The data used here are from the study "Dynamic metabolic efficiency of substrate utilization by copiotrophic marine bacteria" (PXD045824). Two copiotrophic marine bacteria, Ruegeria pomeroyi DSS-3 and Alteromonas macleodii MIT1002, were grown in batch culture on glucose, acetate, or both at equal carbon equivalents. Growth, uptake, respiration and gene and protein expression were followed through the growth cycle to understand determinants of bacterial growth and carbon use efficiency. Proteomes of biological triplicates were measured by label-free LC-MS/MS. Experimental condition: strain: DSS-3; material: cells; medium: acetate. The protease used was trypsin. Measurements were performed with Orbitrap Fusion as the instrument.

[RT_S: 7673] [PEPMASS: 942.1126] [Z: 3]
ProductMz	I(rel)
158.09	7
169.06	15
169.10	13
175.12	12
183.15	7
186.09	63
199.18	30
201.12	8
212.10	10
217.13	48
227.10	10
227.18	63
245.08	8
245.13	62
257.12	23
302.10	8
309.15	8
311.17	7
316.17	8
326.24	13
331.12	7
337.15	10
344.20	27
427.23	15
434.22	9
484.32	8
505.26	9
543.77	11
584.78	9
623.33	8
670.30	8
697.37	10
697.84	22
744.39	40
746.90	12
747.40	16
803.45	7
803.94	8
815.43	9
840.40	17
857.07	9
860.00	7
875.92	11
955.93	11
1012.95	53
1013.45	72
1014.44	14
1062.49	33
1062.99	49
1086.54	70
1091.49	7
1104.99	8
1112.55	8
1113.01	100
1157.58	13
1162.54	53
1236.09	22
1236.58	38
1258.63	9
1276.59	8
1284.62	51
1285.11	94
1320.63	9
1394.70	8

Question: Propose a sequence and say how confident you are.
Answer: ANAPFVTVNC[Carbamidomethyl]AGVEPERMEEMLFGR
Chance of being right: 0.99

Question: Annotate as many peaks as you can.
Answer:
1113.01  y19^2+
1013.45  y17^2+ iso1
186.09  b2
1162.54  y20^2+
1012.95  y17^2+
1062.99  y18^2+ iso1
1062.49  y18^2+
344.20  internal PFV
257.12  b3
697.84  y11^2+
840.40  y14^2+
169.06  b2-NH3
175.12  y1
875.92  y15^2+
955.93  y16^2+
337.15  b4-NH3
584.78  y9^2+
316.17  internal APF
623.33  y5
158.09  a2

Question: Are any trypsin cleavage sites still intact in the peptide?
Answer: Yes: after R17 (1 in all).